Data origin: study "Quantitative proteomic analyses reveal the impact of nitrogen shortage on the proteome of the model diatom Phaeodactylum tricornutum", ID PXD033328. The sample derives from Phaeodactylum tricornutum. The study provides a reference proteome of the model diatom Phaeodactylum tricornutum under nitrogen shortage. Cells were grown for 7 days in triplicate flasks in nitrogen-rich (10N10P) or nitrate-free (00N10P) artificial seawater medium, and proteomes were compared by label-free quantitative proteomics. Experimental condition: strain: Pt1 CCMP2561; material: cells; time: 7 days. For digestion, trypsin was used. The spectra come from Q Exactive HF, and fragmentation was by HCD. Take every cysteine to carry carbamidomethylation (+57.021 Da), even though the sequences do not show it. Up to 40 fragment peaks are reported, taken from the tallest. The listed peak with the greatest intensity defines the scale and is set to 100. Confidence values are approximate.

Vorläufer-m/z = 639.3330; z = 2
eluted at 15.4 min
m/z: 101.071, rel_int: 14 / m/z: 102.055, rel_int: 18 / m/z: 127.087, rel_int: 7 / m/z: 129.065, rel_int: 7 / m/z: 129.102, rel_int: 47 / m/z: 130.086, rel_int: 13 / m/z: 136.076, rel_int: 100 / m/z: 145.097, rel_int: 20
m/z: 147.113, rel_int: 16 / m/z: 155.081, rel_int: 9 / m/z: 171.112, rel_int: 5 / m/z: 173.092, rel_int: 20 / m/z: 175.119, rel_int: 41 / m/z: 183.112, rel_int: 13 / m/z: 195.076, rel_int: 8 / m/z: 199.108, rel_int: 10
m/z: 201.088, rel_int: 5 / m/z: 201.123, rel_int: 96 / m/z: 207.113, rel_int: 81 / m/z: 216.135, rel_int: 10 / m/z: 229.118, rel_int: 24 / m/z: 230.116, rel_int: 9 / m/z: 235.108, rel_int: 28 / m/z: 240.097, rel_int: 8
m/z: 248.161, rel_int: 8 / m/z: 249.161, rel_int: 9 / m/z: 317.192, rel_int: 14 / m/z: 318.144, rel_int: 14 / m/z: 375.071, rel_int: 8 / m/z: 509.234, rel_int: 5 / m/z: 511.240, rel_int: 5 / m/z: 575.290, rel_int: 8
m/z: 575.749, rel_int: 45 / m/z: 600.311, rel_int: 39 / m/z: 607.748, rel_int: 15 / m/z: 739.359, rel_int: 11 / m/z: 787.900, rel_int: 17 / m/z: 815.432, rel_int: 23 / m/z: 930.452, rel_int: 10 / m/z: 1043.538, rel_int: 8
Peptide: AYLDSKPVNDR
Chance of being right: 90%
Modified residues: none | Calculated mass: 1276.6412 Da | Explained intensity: 39% | Backbone bonds with an ion: 5 of 10 | Protein match: Uncharacterized protein (PTTT1_LOCUS8106, A0A8J9X3R4) | Protein positions: 23-33
Fragment annotation:
136.076 imm Y
207.113 a_2
175.119 y_1
600.311 y_5
235.108 b_2
815.432 y_7
930.452 y_8
1043.538 y_9